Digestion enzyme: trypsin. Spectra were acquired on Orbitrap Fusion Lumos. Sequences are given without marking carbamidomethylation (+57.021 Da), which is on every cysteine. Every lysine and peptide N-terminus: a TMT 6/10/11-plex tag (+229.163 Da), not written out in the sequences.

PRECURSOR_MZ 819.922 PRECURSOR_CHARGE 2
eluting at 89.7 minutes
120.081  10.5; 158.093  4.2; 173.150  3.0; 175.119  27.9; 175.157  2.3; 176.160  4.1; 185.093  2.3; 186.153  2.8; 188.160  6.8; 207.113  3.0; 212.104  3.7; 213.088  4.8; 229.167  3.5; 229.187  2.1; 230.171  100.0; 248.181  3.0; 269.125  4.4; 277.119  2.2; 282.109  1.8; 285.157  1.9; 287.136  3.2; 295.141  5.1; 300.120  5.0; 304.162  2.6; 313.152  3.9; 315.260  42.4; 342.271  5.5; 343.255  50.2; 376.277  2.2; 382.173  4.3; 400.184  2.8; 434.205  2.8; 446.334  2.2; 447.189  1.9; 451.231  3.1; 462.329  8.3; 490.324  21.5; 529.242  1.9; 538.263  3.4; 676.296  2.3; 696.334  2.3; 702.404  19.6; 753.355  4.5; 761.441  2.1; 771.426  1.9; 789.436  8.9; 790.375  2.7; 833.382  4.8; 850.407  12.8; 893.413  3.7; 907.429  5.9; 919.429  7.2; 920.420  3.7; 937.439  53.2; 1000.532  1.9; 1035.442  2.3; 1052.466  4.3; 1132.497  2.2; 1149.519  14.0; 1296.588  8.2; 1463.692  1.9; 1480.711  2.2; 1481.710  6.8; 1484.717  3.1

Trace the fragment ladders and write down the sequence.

Neutral precursor mass: 1637.829 Da, from m/z 819.922 at charge 2+.

y series, reading in from the C-terminus, initial value water plus a proton (19.018):
y1 175.119: +156.101 = R
y2 304.162: +129.043 = E
y3 451.231: +147.069 = F
y4 538.263: +87.032 = S
y6 696.334: +158.071 = perhaps A + S, or G + T (order unknown)
y7 753.355: +57.021 = G
y8 850.407: +97.052 = P
y9 937.439: +87.032 = S
y10 1052.466: +115.027 = D
y11 1149.519: +97.053 = P
y12 1296.588: +147.069 = F
Going from the last y ion to the whole peptide (MH+): 342.25 = L/I with the terminal +229.16

b series, reading in from the N-terminus, initial value a proton (1.007):
b1 343.255: +342.248 = L/I with the terminal +229.16
b2 490.324: +147.069 = F
b4 702.404: +212.080 = perhaps D + P (order unknown)
b5 789.436: +87.032 = S
b? 1000.532: +211.096 = perhaps N + P (order unknown)

b 1000.532 plus y 696.334 differs from the neutral mass plus two protons by 57.02 = G
b 1000.532 plus y 538.263 differs from the neutral mass plus two protons by 101.05 = T

IFPDSPGGTSFER is the matched peptide, and its calculated mass is 1637.825 Da. The mass differences alone cannot distinguish L from I.

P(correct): 99%
Explained peaks: 120.08 -> Imm-F, 158.09 -> y1-NH3+, 175.12 -> y1+, 185.09 -> internal SP, 212.10 -> internal PGG, 213.09 -> internal PD, 230.17 -> cleaved tag, 277.12 -> internal FE, 282.11 -> internal PDS-H2O, 287.14 -> y2-NH3+, 300.12 -> internal PDS, 304.16 -> y2+, 313.15 -> internal PGGT, 315.26 -> a1+, 343.26 -> b1+, 400.18 -> internal PGGTS, 434.21 -> y3-NH3+, 447.19 -> internal FPDS, 451.23 -> y3+, 462.33 -> a2+, 490.32 -> b2+, 538.26 -> y4+, 696.33 -> y6+, 702.40 -> b4+, 753.36 -> y7+, 761.44 -> a5+, 771.43 -> b5-H2O+, 789.44 -> b5+, 833.38 -> y8-NH3+, 850.41 -> y8+, 919.43 -> y9-H2O+, 920.42 -> y9-NH3+, 937.44 -> y9+, 1000.53 -> b8+, 1035.44 -> y10-NH3+, 1052.47 -> y10+, 1132.50 -> y11-NH3+, 1149.52 -> y11+, 1296.59 -> y12+